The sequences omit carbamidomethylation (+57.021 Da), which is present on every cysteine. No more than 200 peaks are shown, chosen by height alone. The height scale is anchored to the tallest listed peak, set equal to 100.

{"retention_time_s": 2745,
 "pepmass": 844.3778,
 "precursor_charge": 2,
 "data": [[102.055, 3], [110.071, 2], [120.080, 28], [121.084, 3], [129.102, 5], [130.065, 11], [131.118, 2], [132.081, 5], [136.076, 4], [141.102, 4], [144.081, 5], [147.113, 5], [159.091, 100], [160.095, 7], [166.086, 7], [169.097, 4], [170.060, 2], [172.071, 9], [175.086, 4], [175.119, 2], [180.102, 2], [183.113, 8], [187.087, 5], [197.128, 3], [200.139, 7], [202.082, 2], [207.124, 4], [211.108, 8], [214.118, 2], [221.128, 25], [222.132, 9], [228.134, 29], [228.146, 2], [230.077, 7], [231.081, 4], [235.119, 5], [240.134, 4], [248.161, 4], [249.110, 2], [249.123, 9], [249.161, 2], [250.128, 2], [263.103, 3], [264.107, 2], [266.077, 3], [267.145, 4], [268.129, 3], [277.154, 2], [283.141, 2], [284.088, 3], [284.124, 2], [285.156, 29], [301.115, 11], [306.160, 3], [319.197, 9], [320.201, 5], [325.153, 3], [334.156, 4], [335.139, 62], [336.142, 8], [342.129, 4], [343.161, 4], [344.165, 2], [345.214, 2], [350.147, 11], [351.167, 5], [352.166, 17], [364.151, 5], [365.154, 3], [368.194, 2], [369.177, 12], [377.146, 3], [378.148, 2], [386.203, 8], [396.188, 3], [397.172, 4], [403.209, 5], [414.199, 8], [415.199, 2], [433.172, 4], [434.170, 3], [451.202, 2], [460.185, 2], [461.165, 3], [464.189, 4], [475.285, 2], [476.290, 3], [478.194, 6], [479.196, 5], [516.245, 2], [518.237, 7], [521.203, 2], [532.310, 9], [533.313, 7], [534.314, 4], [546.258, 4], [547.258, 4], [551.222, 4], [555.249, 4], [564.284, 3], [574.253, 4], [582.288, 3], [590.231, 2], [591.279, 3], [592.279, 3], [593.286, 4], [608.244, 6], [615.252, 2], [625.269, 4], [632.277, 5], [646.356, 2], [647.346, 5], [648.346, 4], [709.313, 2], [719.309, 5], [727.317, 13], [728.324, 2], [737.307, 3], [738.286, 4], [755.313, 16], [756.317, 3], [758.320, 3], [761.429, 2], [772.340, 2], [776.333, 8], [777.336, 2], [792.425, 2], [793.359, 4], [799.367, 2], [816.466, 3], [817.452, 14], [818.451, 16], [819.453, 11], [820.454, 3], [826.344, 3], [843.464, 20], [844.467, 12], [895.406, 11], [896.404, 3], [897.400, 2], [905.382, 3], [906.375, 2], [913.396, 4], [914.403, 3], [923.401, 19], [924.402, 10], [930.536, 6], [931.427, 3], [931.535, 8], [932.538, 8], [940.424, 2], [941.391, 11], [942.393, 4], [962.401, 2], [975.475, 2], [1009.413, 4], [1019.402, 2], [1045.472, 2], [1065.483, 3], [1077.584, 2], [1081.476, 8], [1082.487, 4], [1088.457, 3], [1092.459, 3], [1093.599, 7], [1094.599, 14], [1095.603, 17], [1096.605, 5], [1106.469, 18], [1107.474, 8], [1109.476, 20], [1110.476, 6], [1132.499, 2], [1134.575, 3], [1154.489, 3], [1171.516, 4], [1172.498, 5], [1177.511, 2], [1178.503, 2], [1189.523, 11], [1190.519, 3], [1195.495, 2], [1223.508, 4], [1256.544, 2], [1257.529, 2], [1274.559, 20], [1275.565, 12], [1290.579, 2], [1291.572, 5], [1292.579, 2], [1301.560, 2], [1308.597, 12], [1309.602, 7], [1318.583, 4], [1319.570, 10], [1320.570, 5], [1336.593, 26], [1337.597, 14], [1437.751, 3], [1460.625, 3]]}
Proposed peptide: LNGEPAPHDNSGFWF (0.99)
Formula: C78H102N20O23 | Error: -1.0 ppm | Stretches of unproven order: L1-N2, H8-D9
Peak assignments:
  102.06 imm E
  110.07 imm H
  120.08 imm F
  121.08 imm F 13C
  159.09 imm W
  160.10 imm W 13C
  166.09 y1
  200.14 a2
  211.11 b2-NH3
  228.13 b2
  267.15 b3-H2O
  268.13 b3-NH3
  284.12 internal GEP
  285.16 b3
  301.12 internal NGE
  334.16 y2-H2O
  350.15 internal PHD
  352.17 y2
  386.20 a4
  396.19 b4-H2O
  397.17 b4-NH3
  403.21 internal PAPH
  414.20 b4
  415.20 b4 13C
  464.19 internal PHDN
  518.24 internal PAPHD
  551.22 internal PHDNS
  582.29 b6
  608.24 internal PHDNSG
  632.28 internal PAPHDN
  799.37 b8-NH3
  931.43 b9
  1009.41 y8
  1045.47 b10
  1088.46 y9-H2O
  1106.47 y9
  1107.47 y9 13C
  1132.50 b11
  1171.52 b12-H2O
  1172.50 b12-NH3
  1177.51 y10
  1189.52 b12
  1190.52 b12 13C
  1256.54 y11-H2O
  1257.53 y11-NH3
  1274.56 y11
  1275.57 y11 13C
  1308.60 a13
  1309.60 a13 13C
  1318.58 b13-H2O
  1319.57 b13-NH3
  1320.57 b13-NH3 13C
  1336.59 b13
  1337.60 b13 13C
  1460.63 y13

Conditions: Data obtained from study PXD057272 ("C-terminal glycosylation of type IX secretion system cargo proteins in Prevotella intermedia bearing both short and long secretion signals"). Species of origin: Prevotella intermedia ATCC 25611 = DSM 20706. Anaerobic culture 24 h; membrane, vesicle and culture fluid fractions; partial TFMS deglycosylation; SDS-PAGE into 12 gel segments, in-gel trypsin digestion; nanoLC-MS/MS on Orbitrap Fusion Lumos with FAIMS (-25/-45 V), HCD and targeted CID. The sample: strain: ATCC 25611; medium: brain-heart infusion and tryptic soy broth with hemin, vitamin K and cysteine; time: 24 h growth. Peptides were produced with trypsin as the protease. Tandem mass spectra were obtained on Orbitrap Fusion Lumos.